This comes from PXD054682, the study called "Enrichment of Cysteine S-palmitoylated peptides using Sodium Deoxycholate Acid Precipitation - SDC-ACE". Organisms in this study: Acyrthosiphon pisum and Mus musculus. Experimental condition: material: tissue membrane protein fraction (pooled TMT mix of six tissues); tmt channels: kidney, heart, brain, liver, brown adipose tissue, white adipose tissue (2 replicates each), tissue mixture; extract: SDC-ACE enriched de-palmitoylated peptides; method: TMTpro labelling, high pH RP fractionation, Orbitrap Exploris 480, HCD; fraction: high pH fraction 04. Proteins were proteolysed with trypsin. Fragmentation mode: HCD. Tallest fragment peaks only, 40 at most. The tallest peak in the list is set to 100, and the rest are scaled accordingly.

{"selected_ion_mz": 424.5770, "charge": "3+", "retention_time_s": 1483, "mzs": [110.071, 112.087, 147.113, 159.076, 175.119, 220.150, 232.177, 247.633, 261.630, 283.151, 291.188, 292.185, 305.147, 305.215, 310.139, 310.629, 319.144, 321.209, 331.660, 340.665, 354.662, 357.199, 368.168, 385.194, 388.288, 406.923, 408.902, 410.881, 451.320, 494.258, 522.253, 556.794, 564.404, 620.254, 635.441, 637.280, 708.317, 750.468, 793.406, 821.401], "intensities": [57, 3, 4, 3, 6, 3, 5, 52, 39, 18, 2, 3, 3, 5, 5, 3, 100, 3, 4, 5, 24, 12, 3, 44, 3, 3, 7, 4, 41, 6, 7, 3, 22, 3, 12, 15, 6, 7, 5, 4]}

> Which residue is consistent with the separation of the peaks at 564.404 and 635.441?
With a residue mass of 71.037, alanine (A) matches the gap of 71.037.

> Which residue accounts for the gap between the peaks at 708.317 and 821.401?
Measured gap 113.084 versus residue mass 113.084: a match to leucine or isoleucine (L/I).

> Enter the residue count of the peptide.
Length: 10 residues.

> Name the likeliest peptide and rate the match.
RGGGGHDALK[+304.2071]
Estimated confidence: firm, 99%

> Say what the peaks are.
451.320 (y1 +K[+304.2071]) | 564.404 (y2 +L) | 635.441 (y3 +A) | 750.468 (y4 +D) | 385.194 (b5) | 522.253 (b6 +H) | 261.630 (b6++) | 637.280 (b7 +D) | 319.144 (b7++) | 708.317 (b8 +A) | 354.662 (b8++) | 821.401 (b9 +L) | 368.168 (b5-NH3) | 620.254 (b7-NH3) | 310.139 (b7-H2O++) | 310.629 (b7-NH3++) | 357.199 (a5) | 494.258 (a6) | 793.406 (a9) | 110.071 (imm(H)) | 112.087 (imm(R-NH3)) | 305.215 (tag ion)